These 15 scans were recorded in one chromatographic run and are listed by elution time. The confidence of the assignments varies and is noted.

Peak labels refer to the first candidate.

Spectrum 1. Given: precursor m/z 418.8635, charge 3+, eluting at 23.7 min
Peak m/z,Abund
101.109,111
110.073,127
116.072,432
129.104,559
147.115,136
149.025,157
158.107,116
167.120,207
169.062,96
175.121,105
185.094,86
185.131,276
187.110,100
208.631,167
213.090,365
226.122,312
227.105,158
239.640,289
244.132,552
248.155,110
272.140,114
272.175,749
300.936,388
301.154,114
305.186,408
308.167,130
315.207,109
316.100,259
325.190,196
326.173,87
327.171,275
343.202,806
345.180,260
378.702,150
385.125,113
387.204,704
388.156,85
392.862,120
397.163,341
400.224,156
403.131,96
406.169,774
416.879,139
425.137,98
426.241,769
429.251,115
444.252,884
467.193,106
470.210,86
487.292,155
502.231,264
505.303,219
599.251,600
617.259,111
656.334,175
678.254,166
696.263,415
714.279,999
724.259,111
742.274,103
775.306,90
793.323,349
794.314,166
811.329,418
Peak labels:
101.11 → a1
116.07 → y1
185.09 → int(PD-CO)
213.09 → int(PD)
226.12 → b2-H2O
227.11 → b2-NH3
244.13 → b2
272.14 → int(DR)
272.18 → y2
315.21 → a3
325.19 → b3-H2O
326.17 → b3-NH3
343.20 → b3
387.20 → y3
397.16 → y7-H2O++
406.17 → y7++
425.14 → int(PDN[Ammonia-loss]D)
426.24 → b4-H2O
444.25 → b4
502.23 → y4
599.25 → y5
656.33 → b6
696.26 → y6-H2O
714.28 → y6
793.32 → y7-H2O
811.33 → y7
Putative IDs:
  KDVTPDN[Ammonia-loss]DDRP | 0.90
Backbone bonds with an ion: 9 of 10; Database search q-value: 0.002; Neutral mass: 1253.569 Da; Residues the ladder does not order: K1-D2

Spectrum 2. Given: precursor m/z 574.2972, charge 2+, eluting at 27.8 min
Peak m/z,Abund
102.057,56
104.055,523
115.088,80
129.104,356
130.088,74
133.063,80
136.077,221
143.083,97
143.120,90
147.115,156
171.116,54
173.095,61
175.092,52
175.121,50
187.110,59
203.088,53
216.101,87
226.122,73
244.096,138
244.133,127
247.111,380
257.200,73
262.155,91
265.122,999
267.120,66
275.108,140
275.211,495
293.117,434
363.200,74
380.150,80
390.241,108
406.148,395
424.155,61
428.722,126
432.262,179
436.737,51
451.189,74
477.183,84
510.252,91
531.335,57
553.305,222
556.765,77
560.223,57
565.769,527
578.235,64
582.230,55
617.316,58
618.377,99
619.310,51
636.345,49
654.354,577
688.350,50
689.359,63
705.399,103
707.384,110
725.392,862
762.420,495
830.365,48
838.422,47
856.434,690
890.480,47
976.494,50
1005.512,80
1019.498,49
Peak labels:
115.09 → a2
143.08 → b2
175.12 → y1
262.16 → y2
432.26 → y4
436.74 → y9-H2O++
531.34 → y5
705.40 → y7
762.42 → y8
890.48 → y9
1005.51 → y10
Putative IDs:
  AAN[Deamidated]QGSSVGISR | 0.95
Backbone bonds with an ion: 8 of 11; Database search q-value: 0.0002; Neutral mass: 1146.580 Da; Residues the ladder does not order: G9-I10

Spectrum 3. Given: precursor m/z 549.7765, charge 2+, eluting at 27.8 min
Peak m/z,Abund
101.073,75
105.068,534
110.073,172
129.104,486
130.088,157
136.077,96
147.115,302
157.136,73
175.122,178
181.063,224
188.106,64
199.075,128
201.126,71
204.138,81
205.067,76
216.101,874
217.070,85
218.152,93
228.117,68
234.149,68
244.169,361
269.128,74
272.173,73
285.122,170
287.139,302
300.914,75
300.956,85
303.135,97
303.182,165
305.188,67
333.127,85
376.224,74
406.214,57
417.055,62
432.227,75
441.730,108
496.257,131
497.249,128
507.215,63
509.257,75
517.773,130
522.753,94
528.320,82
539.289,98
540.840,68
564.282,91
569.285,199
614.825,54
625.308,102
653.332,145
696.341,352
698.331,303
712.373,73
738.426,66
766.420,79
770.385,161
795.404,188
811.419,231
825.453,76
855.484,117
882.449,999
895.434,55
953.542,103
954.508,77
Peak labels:
101.07 → imm. Q
129.10 → y1-H2O
130.09 → y1-NH3
136.08 → imm. Y
147.12 → y1
205.07 → b2
234.15 → y2
269.13 → b3-CH4SO
305.19 → y3
333.13 → b3
376.22 → y4
496.26 → b5-CH4SO
517.77 → precursor-CH4SO++
539.29 → y5
653.33 → y6
766.42 → y7
Putative IDs:
  M[Oxidation]GQINYAASK | 0.90
Backbone bonds with an ion: 8 of 9; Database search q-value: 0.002; Neutral mass: 1097.538 Da; Termini: one end was not made by the enzyme; Residues the ladder does not order: M1-G2

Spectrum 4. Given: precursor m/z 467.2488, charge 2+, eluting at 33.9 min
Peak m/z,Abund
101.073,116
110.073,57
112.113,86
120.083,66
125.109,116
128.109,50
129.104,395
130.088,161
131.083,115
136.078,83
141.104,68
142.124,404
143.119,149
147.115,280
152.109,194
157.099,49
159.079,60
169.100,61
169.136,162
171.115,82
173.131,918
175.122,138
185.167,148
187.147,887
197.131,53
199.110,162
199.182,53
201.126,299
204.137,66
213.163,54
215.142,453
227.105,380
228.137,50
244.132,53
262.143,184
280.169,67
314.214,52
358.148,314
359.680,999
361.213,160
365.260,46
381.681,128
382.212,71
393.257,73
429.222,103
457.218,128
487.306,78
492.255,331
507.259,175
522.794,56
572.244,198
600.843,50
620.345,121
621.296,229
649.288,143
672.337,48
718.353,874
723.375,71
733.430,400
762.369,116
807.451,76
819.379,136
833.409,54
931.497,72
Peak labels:
129.10 → y1-H2O
130.09 → y1-NH3
147.12 → y1
187.15 → a2
197.13 → b2-H2O
215.14 → b2
244.13 → y2-H2O
262.14 → y2
358.15 → int(PEM)
359.68 → y6++
361.21 → y3
457.22 → int(PEMV)
492.26 → y4
572.24 → int(PEMVD)
621.30 → y5
718.35 → y6
Putative IDs:
  LTPEMVDK isolated at M+1 | 0.99
Backbone bonds with an ion: 6 of 7; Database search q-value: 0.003; Neutral mass: 932.483 Da (M+1 peak); Residues the ladder does not order: L1-T2

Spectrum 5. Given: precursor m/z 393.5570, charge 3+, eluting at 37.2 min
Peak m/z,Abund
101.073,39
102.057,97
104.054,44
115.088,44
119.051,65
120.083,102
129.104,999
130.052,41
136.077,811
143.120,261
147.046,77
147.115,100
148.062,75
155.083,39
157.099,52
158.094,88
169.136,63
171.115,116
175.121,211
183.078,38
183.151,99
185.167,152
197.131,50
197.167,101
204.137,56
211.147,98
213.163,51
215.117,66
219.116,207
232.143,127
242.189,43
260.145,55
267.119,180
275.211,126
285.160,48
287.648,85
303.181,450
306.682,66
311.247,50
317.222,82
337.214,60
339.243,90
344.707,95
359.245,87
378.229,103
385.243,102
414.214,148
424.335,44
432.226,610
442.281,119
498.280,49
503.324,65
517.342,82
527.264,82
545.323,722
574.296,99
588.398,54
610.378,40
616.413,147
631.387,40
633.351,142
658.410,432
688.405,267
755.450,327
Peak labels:
102.06 → imm. E
104.05 → imm. M
136.08 → imm. Y
158.09 → y1-NH3
175.12 → y1
215.12 → y2-NH3
232.14 → y2
267.12 → a2
303.18 → y3
339.24 → int(KPL)
378.23 → y7++
414.21 → y4-H2O
432.23 → y4
442.28 → y8++
633.35 → b5
755.45 → y7
Putative IDs:
  YMKPLIEAGR isolated at M+1 | 0.99
Backbone bonds with an ion: 7 of 9; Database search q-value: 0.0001; Neutral mass: 1177.649 Da (M+1 peak); Residues the ladder does not order: Y1-M2, P4-L5

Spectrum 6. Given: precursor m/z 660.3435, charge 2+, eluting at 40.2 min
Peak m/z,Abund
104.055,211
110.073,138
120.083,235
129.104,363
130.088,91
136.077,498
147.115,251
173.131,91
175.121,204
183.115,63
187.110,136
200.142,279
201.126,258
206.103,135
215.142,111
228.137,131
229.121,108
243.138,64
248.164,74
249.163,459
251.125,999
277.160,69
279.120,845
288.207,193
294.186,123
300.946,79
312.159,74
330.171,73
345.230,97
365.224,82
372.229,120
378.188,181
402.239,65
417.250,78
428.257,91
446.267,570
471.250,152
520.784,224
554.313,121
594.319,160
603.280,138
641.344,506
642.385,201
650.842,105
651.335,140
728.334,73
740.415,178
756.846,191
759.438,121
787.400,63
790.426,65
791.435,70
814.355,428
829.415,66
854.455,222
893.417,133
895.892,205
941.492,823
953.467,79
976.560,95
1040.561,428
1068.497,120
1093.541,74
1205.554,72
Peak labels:
104.06 → imm. M
110.07 → imm. H
120.08 → imm. F
175.12 → y1
187.11 → int(VS)
215.14 → int(EL-CO)
243.14 → int(EL)
251.13 → a2
279.12 → b2
288.21 → y2
378.19 → b3
417.25 → y3
471.25 → y8++
520.78 → y9++
554.31 → y4
594.32 → y10++
641.34 → y5
740.42 → y6
854.46 → y7
941.49 → y8
1040.56 → y9
Putative IDs:
  MFVSNVSHELR isolated at M+1 | 0.99
Backbone bonds with an ion: 10 of 10; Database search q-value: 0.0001; Neutral mass: 1318.672 Da (M+1 peak); Residues the ladder does not order: none

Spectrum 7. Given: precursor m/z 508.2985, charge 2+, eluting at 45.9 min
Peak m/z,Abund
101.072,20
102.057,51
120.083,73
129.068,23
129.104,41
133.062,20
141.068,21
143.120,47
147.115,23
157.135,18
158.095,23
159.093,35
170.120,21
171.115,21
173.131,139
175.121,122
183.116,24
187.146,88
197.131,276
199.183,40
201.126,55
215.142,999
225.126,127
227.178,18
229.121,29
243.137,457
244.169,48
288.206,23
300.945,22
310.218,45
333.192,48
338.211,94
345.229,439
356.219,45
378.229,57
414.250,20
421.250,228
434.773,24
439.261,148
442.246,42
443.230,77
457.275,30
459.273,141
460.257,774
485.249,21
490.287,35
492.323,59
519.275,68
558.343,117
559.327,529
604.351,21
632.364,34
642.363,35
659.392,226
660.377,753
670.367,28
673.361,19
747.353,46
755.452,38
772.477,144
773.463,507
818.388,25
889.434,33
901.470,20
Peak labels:
102.06 → a1
143.12 → int(GI-CO)
158.10 → y1-NH3
171.12 → int(GI)
173.13 → int(TV-CO)
175.12 → y1
183.12 → int(TV-H2O)
199.18 → int(LL-CO)
201.13 → int(TV)
215.14 → a2
225.13 → b2-H2O
227.18 → int(LL)
243.14 → b2
288.21 → y2
338.21 → b3-H2O
345.23 → y3
356.22 → b3
378.23 → y7-H2O++
434.77 → y8-H2O++
439.26 → b4-H2O
442.25 → y4-H2O
443.23 → y4-NH3
457.28 → b4
460.26 → y4
559.33 → y5
642.36 → y6-H2O
660.38 → y6
755.45 → y7-H2O
773.46 → y7
Putative IDs:
  ELLTVN[Deamidated]GIR | 0.99
Backbone bonds with an ion: 7 of 8; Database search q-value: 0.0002; Neutral mass: 1014.582 Da; Residues the ladder does not order: E1-L2

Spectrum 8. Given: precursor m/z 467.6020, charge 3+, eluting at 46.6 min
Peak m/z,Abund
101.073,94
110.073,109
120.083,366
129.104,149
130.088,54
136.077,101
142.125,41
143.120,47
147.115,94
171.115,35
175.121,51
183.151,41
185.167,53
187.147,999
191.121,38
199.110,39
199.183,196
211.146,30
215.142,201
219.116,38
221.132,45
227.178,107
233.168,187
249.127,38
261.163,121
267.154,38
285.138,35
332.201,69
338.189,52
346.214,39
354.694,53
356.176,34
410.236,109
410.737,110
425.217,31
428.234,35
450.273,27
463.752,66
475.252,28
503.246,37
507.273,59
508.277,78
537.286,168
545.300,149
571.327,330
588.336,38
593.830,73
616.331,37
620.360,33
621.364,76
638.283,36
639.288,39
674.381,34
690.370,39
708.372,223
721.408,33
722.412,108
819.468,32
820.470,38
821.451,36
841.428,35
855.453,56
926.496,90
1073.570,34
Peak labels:
101.07 → imm. Q
110.07 → imm. H
120.08 → imm. F
129.10 → y1-H2O
130.09 → y1-NH3
147.12 → y1
187.15 → a2
191.12 → int(FA-CO)
199.18 → int(II-CO)
215.14 → b2
219.12 → int(FA)
227.18 → int(II)
233.17 → int(IF-CO)
261.16 → int(IF)
285.14 → int(FH)
332.20 → int(IFA)
346.21 → y3
354.69 → y6++
356.18 → int(AFH)
425.22 → int(PQAQ)
428.23 → y7++
463.75 → y8++
503.25 → int(FAFH)
537.29 → y9++
571.33 → y5
593.83 → y10++
855.45 → y7
926.50 → y8
1073.57 → y9
Putative IDs:
  TIIFAFHPQAQK | 0.99
Backbone bonds with an ion: 8 of 11; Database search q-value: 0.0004; Neutral mass: 1399.784 Da; Termini: one end was not made by the enzyme; Residues the ladder does not order: T1-I2, P8-Q9, A10-Q11

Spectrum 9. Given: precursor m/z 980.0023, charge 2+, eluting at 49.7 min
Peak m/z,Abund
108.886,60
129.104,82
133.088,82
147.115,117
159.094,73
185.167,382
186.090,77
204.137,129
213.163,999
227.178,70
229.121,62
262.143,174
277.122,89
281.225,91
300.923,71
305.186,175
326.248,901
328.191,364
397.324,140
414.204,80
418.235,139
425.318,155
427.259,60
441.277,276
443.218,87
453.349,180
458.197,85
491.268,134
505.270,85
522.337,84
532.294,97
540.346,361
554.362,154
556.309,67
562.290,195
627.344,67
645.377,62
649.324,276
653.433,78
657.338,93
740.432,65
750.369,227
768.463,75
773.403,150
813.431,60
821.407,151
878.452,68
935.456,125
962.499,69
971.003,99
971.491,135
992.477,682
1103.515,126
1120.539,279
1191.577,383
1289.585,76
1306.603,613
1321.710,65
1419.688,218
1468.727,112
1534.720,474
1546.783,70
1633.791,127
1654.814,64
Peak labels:
129.10 → y1-H2O
147.12 → y1
159.09 → imm. W
186.09 → b2
204.14 → y2
305.19 → y3
414.20 → b4
491.27 → y4
773.40 → y14++
813.43 → b8
878.45 → y16-H2O++
971.00 → precursor-H2O++
971.49 → precursor-NH3++
1468.73 → b14
1654.81 → b15
Putative IDs:
  NALDVGSRPWGESVWTGK | 0.90
Backbone bonds with an ion: 7 of 17; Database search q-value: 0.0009; Neutral mass: 1957.990 Da; Residues the ladder does not order: N1-A2, L3-D4, V5-R8, P9-V14

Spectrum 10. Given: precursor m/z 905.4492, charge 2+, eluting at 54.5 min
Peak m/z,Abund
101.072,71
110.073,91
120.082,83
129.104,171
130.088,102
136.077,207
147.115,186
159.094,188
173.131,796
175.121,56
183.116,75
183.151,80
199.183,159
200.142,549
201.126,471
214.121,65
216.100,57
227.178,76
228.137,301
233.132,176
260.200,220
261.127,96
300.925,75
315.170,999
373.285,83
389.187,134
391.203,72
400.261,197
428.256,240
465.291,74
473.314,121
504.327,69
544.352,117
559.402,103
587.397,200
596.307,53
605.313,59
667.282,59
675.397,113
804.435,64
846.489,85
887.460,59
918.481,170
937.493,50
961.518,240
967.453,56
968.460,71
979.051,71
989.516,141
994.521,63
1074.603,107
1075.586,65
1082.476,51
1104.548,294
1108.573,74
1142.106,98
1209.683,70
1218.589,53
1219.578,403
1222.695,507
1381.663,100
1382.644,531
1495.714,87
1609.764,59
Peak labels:
129.10 → y1-H2O
130.09 → y1-NH3
136.08 → imm. Y
147.12 → y1
173.13 → a2
183.12 → b2-H2O
200.14 → int(NI-CO)
201.13 → b2
214.12 → int(VN)
228.14 → int(NI)
260.20 → y2
315.17 → b3
391.20 → int(NIY)
400.26 → a4
428.26 → b4
473.31 → y4
544.35 → y5
675.40 → y6
804.44 → y7
918.48 → y8
989.52 → y9
1104.55 → y10
1219.58 → y11
1382.64 → y12
1495.71 → y13
1609.76 → y14
Putative IDs:
  TVNIYDN[Deamidated]ANEMANVLK | 0.99
Backbone bonds with an ion: 13 of 15; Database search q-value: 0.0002; Neutral mass: 1808.884 Da; Residues the ladder does not order: T1-V2, N13-V14

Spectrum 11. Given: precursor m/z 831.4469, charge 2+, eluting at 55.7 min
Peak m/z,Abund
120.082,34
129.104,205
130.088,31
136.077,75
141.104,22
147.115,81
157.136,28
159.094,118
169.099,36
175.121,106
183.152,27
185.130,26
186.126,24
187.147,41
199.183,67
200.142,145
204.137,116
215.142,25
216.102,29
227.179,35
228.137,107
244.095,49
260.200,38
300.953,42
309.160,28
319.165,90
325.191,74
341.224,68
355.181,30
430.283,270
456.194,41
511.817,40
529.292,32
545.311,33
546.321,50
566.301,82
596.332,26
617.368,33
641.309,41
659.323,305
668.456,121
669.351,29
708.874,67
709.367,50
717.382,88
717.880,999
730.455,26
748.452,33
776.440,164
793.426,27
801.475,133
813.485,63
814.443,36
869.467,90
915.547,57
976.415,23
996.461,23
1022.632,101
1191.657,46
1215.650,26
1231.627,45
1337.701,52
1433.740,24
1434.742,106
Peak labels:
129.10 → y1-H2O
130.09 → y1-NH3
147.12 → y1
159.09 → imm. W
186.13 → y2-H2O
200.14 → a2
204.14 → y2
228.14 → b2
309.16 → int(PPN)
319.17 → y3
325.19 → b3
456.19 → int(PGWN[Deamidated])
566.30 → int(PPNSGL)
659.32 → y6
669.35 → y13++
708.87 → y14-H2O++
709.37 → y14-NH3++
717.88 → y14++
793.43 → b8
869.47 → y8
1337.70 → y13
Putative IDs:
  NLPPNSGLPIPGWN[Deamidated]GK | 0.90
Backbone bonds with an ion: 7 of 15; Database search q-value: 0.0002; Neutral mass: 1660.879 Da; Residues the ladder does not order: N1-L2, P4-L8, P9-I10, P11-W13

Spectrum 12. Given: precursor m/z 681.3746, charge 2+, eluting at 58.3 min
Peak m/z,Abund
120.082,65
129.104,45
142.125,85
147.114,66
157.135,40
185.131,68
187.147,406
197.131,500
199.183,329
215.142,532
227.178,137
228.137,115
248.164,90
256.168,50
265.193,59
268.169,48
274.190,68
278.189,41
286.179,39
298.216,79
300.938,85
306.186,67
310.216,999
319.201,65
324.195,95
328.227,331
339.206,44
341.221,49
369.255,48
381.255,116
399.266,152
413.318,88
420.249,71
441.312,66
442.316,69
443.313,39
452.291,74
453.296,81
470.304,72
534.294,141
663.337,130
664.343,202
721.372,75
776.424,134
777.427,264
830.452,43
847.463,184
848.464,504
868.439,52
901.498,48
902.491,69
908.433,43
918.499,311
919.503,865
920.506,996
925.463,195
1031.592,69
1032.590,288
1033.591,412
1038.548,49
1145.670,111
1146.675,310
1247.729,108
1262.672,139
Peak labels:
120.08 → imm. F
274.19 → y2
306.19 → b3-H2O
324.20 → b3
420.25 → b4-NH3
664.34 → y5
721.37 → y6
868.44 → y7
908.43 → y8-NH3
925.46 → y8
1038.55 → y9
1262.67 → y11
Putative IDs:
  VQ[Ammonia-loss]LIGFGNFEVR | 0.30
Neutral mass: 1360.735 Da

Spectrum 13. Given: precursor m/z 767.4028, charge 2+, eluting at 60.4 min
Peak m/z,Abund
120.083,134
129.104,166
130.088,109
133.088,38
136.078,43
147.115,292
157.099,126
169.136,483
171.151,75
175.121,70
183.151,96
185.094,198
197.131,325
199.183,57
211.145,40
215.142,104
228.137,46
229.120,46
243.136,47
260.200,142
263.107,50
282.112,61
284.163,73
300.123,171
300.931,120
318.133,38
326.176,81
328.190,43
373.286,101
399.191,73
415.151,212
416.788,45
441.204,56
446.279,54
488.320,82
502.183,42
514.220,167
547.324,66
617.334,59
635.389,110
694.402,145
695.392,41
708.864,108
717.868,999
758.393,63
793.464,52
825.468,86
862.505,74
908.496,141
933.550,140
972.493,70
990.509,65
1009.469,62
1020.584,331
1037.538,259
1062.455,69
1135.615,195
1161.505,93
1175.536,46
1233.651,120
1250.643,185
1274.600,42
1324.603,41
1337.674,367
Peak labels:
120.08 → imm. F
129.10 → y1-H2O
130.09 → y1-NH3
147.12 → y1
157.10 → int(PS-CO)
169.14 → a2
185.09 → int(PS)
197.13 → b2
228.14 → int(NL)
229.12 → int(DL)
260.20 → y2
263.11 → int(FD)
282.11 → int(PSD-H2O)
284.16 → b3
300.12 → int(PSD)
373.29 → y3
399.19 → b4
415.15 → int(PSDN[Deamidated])
488.32 → y4
502.18 → int(PSDN[Deamidated]S)
514.22 → b5
635.39 → y5
708.86 → y13-H2O++
717.87 → y13++
758.39 → precursor-H2O++
862.51 → y7
933.55 → y8
1020.58 → y9
1135.62 → y10
1250.64 → y11
1274.60 → b12
1337.67 → y12
Putative IDs:
  VPSDN[Deamidated]SANLFDLIK | 0.99
Backbone bonds with an ion: 12 of 13; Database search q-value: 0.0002; Neutral mass: 1532.791 Da; Residues the ladder does not order: N8-L9

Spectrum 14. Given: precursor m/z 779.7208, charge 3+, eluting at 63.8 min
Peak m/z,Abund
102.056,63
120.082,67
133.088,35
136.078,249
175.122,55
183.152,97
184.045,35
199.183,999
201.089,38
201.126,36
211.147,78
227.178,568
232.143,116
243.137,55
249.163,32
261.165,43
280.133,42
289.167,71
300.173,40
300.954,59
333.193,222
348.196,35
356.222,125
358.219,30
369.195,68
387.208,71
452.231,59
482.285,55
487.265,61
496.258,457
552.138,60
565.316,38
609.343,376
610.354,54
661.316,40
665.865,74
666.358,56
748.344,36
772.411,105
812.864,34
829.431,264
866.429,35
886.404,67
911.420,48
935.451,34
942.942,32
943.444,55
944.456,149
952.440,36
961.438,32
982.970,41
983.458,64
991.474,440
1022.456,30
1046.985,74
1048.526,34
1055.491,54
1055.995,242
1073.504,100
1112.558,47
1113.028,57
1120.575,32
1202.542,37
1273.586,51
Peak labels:
102.06 → imm. E
120.08 → imm. F
136.08 → imm. Y
175.12 → y1
183.15 → int(PL-CO)
199.18 → a2
201.09 → int(AE)
201.13 → int(SI)
211.15 → int(PL)
227.18 → b2
232.14 → y2
243.14 → int(IE)
261.17 → int(LF)
333.19 → y3
356.22 → b3
358.22 → int(PLF)
496.26 → y4
609.34 → y5
661.32 → y17+++
772.41 → y6
812.86 → y14++
829.43 → y7
886.40 → y15++
942.94 → y16++
943.44 → y16++ isotope
944.46 → y8
991.47 → y17++
1046.99 → y18-H2O++
1055.49 → y9-H2O
1056.00 → y18++
1073.50 → y9
1202.54 → y10
1273.59 → y11
Putative IDs:
  IIEPLFESIAEEDGYLYTGR and a sodium ion in place of a proton (+21.982 Da), position not fixed by the fragments | 0.90
Neutral mass: 2336.141 Da

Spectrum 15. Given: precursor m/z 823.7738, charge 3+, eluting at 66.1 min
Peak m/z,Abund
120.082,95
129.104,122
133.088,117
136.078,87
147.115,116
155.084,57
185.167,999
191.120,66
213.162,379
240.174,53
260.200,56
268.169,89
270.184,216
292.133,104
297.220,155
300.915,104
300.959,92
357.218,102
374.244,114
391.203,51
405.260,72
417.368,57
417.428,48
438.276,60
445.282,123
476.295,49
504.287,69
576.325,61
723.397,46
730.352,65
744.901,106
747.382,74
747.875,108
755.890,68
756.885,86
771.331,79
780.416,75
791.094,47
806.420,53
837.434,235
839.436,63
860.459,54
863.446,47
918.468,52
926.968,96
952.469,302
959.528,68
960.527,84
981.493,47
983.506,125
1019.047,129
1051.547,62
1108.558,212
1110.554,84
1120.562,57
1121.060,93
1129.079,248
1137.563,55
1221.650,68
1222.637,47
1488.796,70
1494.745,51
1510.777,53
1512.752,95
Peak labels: none
Putative IDs: not identified
Neutral mass: 2468.300 Da

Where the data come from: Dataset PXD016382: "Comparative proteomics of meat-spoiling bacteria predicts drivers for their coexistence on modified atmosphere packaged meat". Recorded for this sample: material: bacterial cells; medium: meat simulation medium; time: exponential growth phase. Enzyme used for proteolysis: trypsin. Peptides were fragmented with HCD and the spectra were recorded on Q Exactive HF-X.